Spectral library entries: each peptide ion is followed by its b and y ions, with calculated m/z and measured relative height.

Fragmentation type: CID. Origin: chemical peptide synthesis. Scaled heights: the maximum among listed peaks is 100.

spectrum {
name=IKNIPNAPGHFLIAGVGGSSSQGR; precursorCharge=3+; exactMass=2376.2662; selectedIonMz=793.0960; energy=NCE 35
#mass/charge | Height | assignment
242.186 | 1 | b2
283.687 | 1 | b5++
339.662 | 2 | y7++
356.229 | 5 | b3
360.199 | 2 | y3
417.707 | 2 | y9++
424.753 | 1 | b8++
447.231 | 5 | y4
453.264 | 2 | b9++
469.313 | 8 | b4
481.736 | 2 | y11++
521.793 | 3 | b10++
534.263 | 8 | y5
538.278 | 2 | y12++
566.366 | 2 | b5
595.327 | 10 | b11++
621.295 | 9 | y6
651.870 | 27 | b12++
668.354 | 3 | y14++
678.317 | 30 | y7
680.409 | 6 | b6
708.411 | 49 | b13++
735.338 | 81 | y8
743.930 | 75 | b14++
751.446 | 11 | b7
765.395 | 21 | y16++
772.441 | 37 | b15++
813.921 | 15 | y17++
821.975 | 100 | b16++
834.406 | 15 | y9
848.499 | 3 | b8
849.440 | 5 | y18++
850.486 | 51 | b17++
878.996 | 9 | b18++
891.428 | 48 | y10
905.520 | 2 | b9
906.461 | 4 | y19++
922.513 | 17 | b19++
954.987 | 91 | y20++
962.465 | 34 | y11
966.029 | 13 | b20++
1009.545 | 5 | b21++
1011.529 | 9 | y21++
1042.579 | 3 | b10
1068.551 | 33 | y22++
1073.574 | 6 | b22++
1075.549 | 20 | y12
1102.085 | 4 | b23++
1132.598 | 1 | y23++
1188.633 | 4 | y13
1189.648 | 5 | b11
1302.732 | 1 | b12
1335.702 | 2 | y14
}

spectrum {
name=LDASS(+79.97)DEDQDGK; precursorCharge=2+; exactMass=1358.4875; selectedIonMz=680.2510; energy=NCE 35
#mass/charge | Height | assignment
204.134 | 10 | y2
229.118 | 58 | b2
300.155 | 44 | b3
319.161 | 37 | y3
387.187 | 10 | b4
403.662 | 2 | y7++
447.220 | 34 | y4
487.161 | 2 | y8++
530.677 | 8 | y9++
554.186 | 5 | b5
562.247 | 40 | y5
566.195 | 100 | y10++
623.709 | 56 | y11++
669.213 | 21 | b6
691.289 | 29 | y6
798.255 | 7 | b7
806.316 | 15 | y7
913.282 | 31 | b8
973.315 | 41 | y8
1041.341 | 11 | b9
1060.347 | 36 | y9
1131.384 | 25 | y10
1156.368 | 30 | b10
1213.389 | 16 | b11
1246.411 | 7 | y11
}

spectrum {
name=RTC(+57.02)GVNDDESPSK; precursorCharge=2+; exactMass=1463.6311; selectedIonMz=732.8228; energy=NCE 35
#mass/charge | Height | assignment
234.145 | 5 | y2
331.198 | 38 | y3
418.230 | 36 | y4
475.208 | 2 | b4
547.272 | 44 | y5
567.728 | 2 | b10++
574.277 | 9 | b5
604.248 | 1 | y11++
616.254 | 2 | b11++
659.770 | 2 | b12++
662.299 | 36 | y6
688.320 | 7 | b6
777.326 | 3 | y7
803.346 | 50 | b7
891.369 | 5 | y8
918.373 | 100 | b8
1047.459 | 64 | y10
1134.448 | 71 | b10
1207.490 | 2 | y11
1308.537 | 4 | y12
1318.533 | 10 | b12
}

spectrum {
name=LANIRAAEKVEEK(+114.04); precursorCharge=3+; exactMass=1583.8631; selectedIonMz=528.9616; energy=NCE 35
#mass/charge | Height | assignment
185.128 | 10 | b2
261.156 | 15 | y1
373.706 | 2 | y5++
390.198 | 5 | y2
473.746 | 2 | y7++
484.288 | 5 | b9++
519.241 | 10 | y3
568.357 | 2 | b5
587.315 | 5 | y9++
598.343 | 20 | b11++
618.309 | 5 | y4
643.857 | 7 | y10++
662.865 | 27 | b12++
700.878 | 93 | y11++
710.431 | 2 | b7
736.397 | 100 | y12++
839.473 | 10 | b8
}

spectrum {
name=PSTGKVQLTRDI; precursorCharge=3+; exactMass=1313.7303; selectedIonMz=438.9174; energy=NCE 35
#mass/charge | Height | assignment
185.092 | 8 | b2
373.214 | 10 | y6++
403.230 | 5 | y3
406.237 | 5 | b8++
422.748 | 6 | y7++
471.256 | 4 | b5
486.795 | 6 | y8++
504.278 | 11 | y4
515.306 | 18 | y9++
534.812 | 2 | b10++
565.830 | 76 | y10++
570.325 | 1 | b6
592.325 | 21 | b11++
609.346 | 100 | y11++
617.362 | 15 | y5
745.420 | 10 | y6
844.489 | 8 | y7
}

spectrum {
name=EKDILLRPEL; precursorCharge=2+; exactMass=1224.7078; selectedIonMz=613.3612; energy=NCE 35
#mass/charge | Height | assignment
258.145 | 8 | b2
261.145 | 1 | y2
358.197 | 39 | y3
373.172 | 11 | b3
427.279 | 1 | y7++
483.293 | 3 | b8++
484.792 | 1 | y8++
486.256 | 9 | b4
514.298 | 81 | y4
547.814 | 44 | b9++
548.840 | 28 | y9++
599.340 | 8 | b5
627.382 | 92 | y5
712.424 | 13 | b6
740.466 | 100 | y6
853.551 | 38 | y7
868.525 | 47 | b7
965.578 | 2 | b8
968.578 | 73 | y8
1094.620 | 1 | b9
}

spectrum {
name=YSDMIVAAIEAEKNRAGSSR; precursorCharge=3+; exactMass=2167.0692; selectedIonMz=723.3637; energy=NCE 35
#mass/charge | Height | assignment
251.103 | 3 | b2
349.183 | 1 | y3
366.130 | 12 | b3
374.196 | 2 | y7++
438.244 | 4 | y8++
477.242 | 2 | y5
497.170 | 5 | b4
502.765 | 2 | y9++
538.284 | 5 | y10++
602.805 | 6 | y11++
610.254 | 12 | b5
633.343 | 3 | y6
659.347 | 13 | y12++
694.866 | 29 | y13++
709.323 | 33 | b6
711.353 | 17 | b13++
730.384 | 9 | y14++
768.374 | 6 | b14++
780.360 | 100 | b7
836.460 | 55 | y16++
846.425 | 2 | b15++
851.397 | 4 | b8
875.481 | 1 | y8
901.981 | 22 | y17++
910.454 | 1 | b17++
959.494 | 66 | y18++
964.481 | 4 | b9
997.486 | 2 | b19++
1003.010 | 31 | y19++
1004.523 | 1 | y9
}

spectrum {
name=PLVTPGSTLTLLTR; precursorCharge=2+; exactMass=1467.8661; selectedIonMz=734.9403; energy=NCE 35
#mass/charge | Height | assignment
211.144 | 3 | b2
276.167 | 1 | y2
310.213 | 9 | b3
389.251 | 2 | y3
411.260 | 19 | b4
502.335 | 2 | y4
508.313 | 2 | b5
529.814 | 11 | y10++
580.338 | 11 | y11++
603.382 | 3 | y5
686.414 | 1 | y13++
716.466 | 4 | y6
817.514 | 3 | y7
904.546 | 2 | y8
961.568 | 5 | y9
967.546 | 2 | b10
1058.620 | 100 | y10
1080.630 | 1 | b11
1159.668 | 31 | y11
1193.714 | 2 | b12
1258.737 | 14 | y12
}

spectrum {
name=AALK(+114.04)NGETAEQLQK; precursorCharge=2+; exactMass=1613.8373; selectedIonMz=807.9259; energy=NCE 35
#mass/charge | Height | assignment
256.166 | 2 | b3
275.171 | 7 | y2
388.255 | 13 | y3
498.303 | 37 | b4
516.314 | 25 | y4
550.273 | 1 | b10++
612.346 | 16 | b5
614.302 | 4 | b11++
645.357 | 28 | y5
669.368 | 6 | b6
670.844 | 5 | b12++
680.347 | 53 | y11++
716.394 | 30 | y6
734.873 | 6 | b13++
736.889 | 81 | y12++
772.407 | 7 | y13++
798.410 | 32 | b7
817.441 | 35 | y7
899.458 | 12 | b8
946.484 | 13 | y8
970.495 | 16 | b9
1003.505 | 61 | y9
1099.538 | 23 | b10
1117.548 | 100 | y10
1227.596 | 13 | b11
1340.680 | 18 | b12
1359.686 | 6 | y11
1468.739 | 12 | b13
}

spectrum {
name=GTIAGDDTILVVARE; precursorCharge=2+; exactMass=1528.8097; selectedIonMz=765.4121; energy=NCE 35
#mass/charge | Height | assignment
272.160 | 2 | b3
304.162 | 8 | y2
343.198 | 7 | b4
375.199 | 37 | y3
400.219 | 2 | b5
474.267 | 100 | y4
515.246 | 3 | b6
573.336 | 42 | y5
594.317 | 2 | y11++
630.273 | 8 | b7
686.420 | 56 | y6
691.886 | 43 | b14++
731.321 | 6 | b8
736.901 | 6 | y14++
799.504 | 15 | y7
844.405 | 16 | b9
900.551 | 10 | y8
957.489 | 15 | b10
1015.578 | 12 | y9
1056.557 | 35 | b11
1130.605 | 10 | y10
1155.626 | 22 | b12
1187.627 | 38 | y11
1226.663 | 7 | b13
1258.664 | 17 | y12
}

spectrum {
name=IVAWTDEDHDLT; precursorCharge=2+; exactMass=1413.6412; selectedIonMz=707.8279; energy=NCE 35
#mass/charge | Height | assignment
213.160 | 13 | b2
284.197 | 13 | b3
470.276 | 14 | b4
473.193 | 2 | y8++
485.235 | 2 | y4
534.243 | 2 | b9++
566.233 | 11 | y9++
571.324 | 8 | b5
591.757 | 45 | b10++
600.262 | 7 | y5
601.752 | 22 | y10++
648.299 | 100 | b11++
651.286 | 4 | y11++
686.351 | 13 | b6
729.305 | 5 | y6
815.393 | 3 | b7
844.332 | 26 | y7
930.420 | 3 | b8
945.380 | 63 | y8
1067.479 | 3 | b9
1131.459 | 37 | y9
1182.506 | 18 | b10
1202.496 | 84 | y10
1295.590 | 15 | b11
1301.564 | 3 | y11
}